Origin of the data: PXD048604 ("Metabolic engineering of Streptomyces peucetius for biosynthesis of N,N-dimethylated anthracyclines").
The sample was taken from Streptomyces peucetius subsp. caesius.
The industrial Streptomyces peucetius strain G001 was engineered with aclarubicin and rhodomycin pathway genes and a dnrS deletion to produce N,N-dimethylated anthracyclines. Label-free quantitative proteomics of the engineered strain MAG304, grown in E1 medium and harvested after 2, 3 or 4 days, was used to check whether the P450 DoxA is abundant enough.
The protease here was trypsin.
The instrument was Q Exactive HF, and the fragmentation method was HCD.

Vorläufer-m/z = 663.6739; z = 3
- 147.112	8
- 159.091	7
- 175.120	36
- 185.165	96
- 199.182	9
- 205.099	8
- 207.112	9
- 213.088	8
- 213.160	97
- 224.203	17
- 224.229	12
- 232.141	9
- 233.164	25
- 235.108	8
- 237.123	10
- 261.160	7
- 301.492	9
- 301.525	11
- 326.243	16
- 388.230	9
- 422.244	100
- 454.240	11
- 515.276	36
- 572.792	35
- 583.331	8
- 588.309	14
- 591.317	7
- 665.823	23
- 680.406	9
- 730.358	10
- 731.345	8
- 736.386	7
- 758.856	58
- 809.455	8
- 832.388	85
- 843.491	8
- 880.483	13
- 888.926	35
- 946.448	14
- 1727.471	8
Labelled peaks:
* 175.120 = y1 +R
* 388.230 = y3 +NV
* 588.309 = y5 +AE
* 843.491 = y7 +VR
* 422.244 = y7²⁺
* 515.276 = y9²⁺ +AD
* 572.792 = y10²⁺ +D
* 665.823 = y12²⁺ +AD
* 758.856 = y14²⁺ +GE
* 832.388 = y15²⁺ +F
* 888.926 = y16²⁺ +L
* 213.160 = b2 +VL
* 326.243 = b3 +L
* 185.165 = a2
* 205.099 = internal-FG
* 233.164 = internal-LF-CO
* 261.160 = internal-LF
Sequence: VLLFGEADDADVRAENVR
Probability: 99%
Calculated monoisotopic mass: 1987.9963 Da
Precursor mass error: +1.8 ppm
Bond coverage: 10 of 17
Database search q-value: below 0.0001
Stretches of unproven order: V1-L2, G5-E6, A7-D8, A10-D11, V12-R13, A14-E15, N16-V17